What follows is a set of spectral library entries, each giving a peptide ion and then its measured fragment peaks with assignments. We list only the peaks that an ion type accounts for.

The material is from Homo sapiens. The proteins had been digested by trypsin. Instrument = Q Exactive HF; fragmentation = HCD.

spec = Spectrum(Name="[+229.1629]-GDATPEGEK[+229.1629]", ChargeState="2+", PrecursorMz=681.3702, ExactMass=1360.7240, mzs=[199.108, 227.103, 230.170, 259.197, 284.124, 287.192, 376.276, 385.172, 402.219, 413.166, 445.261, 473.256, 505.318, 546.308, 556.294, 562.340, 574.303, 672.365, 691.382, 770.424, 772.403, 788.435, 800.398, 857.420, 889.483, 958.470, 960.520, 986.462, 1075.546], intensities=[4, 5, 100, 5, 3, 13, 41, 3, 98, 6, 14, 51, 7, 31, 8, 46, 59, 5, 9, 4, 9, 82, 17, 7, 11, 5, 19, 12, 5], label=["int(TP)", "int(PE)", "tag ion", "a1", "int(PEG)", "b1", "y1", "int(DATP)", "b2", "int(PEGE)", "a3", "b3", "y2", "a4", "b4-H2O", "y3", "b4", "precursor-H2O++", "y4", "y5-H2O", "a6", "y5", "b6", "b7", "y6", "a8", "y7", "b8", "y8"])
ID confidence: high, 99%

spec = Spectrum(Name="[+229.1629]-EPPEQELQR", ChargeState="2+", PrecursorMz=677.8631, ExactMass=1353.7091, mzs=[112.087, 158.092, 175.119, 227.103, 230.170, 242.150, 258.109, 286.151, 324.155, 331.217, 355.161, 359.212, 416.261, 450.232, 452.214, 456.265, 484.204, 498.759, 545.306, 581.256, 673.362, 682.361, 694.340, 802.405, 810.419, 899.458, 911.468, 939.463, 979.484, 996.511], intensities=[6, 9, 45, 8, 100, 5, 5, 5, 7, 51, 7, 48, 15, 6, 14, 11, 5, 7, 5, 15, 16, 15, 8, 7, 8, 19, 4, 12, 13, 80], label=["immonium R-NH3", "y1-NH3", "y1", "int(PE)", "tag ion", "int(LQ)", "int(EQ)", "y2-NH3", "int(PPE)", "a1", "int(PEQ)", "b1", "y3", "y7++", "int(PPEQ)", "b2", "int(PEQE)", "y8++", "y4", "int(PPEQE)", "y5", "b4", "int(PPEQEL)", "y6", "b5", "y7", "a6", "b6", "y8-NH3", "y8"])
ID confidence: high, 99%

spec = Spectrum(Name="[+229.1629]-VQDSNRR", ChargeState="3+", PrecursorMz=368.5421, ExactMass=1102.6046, mzs=[112.087, 157.108, 158.092, 175.119, 214.621, 223.135, 230.170, 258.138, 266.651, 301.244, 314.193, 329.238, 388.194, 428.236, 429.302, 440.270, 457.297, 515.268, 555.297, 572.324, 630.295, 758.353], intensities=[33, 12, 17, 88, 8, 9, 100, 10, 92, 38, 15, 67, 13, 26, 6, 7, 33, 21, 8, 44, 9, 15], label=["immonium R-NH3", "y1-H2O", "y1-NH3", "y1", "y3-NH3++", "y3++", "tag ion", "y4-NH3++", "y4++", "a1", "y2-NH3", "b1", "y6++", "y3-NH3", "a2", "b2-NH3", "b2", "y4-NH3", "b3-NH3", "b3", "y5-NH3", "y6-NH3"])
ID confidence: high, 99%

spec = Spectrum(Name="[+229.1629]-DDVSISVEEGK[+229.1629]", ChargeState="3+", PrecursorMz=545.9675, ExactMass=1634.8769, mzs=[159.113, 173.128, 183.113, 187.108, 201.123, 229.118, 230.170, 231.098, 241.082, 259.092, 345.197, 376.275, 433.297, 460.224, 531.297, 544.329, 559.293, 562.340, 618.329, 628.314, 646.324, 673.372, 691.382, 731.414, 741.398, 759.408, 790.452, 818.446, 828.430, 846.440, 877.482, 927.499], intensities=[24, 11, 7, 7, 12, 6, 52, 4, 14, 6, 8, 38, 96, 76, 5, 12, 55, 48, 12, 49, 100, 15, 36, 13, 8, 21, 5, 5, 61, 23, 4, 4], label=["int(VS-CO)", "int(SI-CO)", "int(SI-H2O)", "int(VS)", "int(SI)", "int(VE)", "tag ion", "int(EE-CO)", "int(EE-H2O)", "int(EE)", "b1", "y1", "y2", "b2", "a3", "y3-H2O", "b3", "y3", "a4", "b4-H2O", "b4", "y4-H2O", "y4", "a5", "b5-H2O", "b5", "y5", "precursor++", "b6-H2O", "b6", "y6", "b7-H2O"])
ID confidence: high, 99%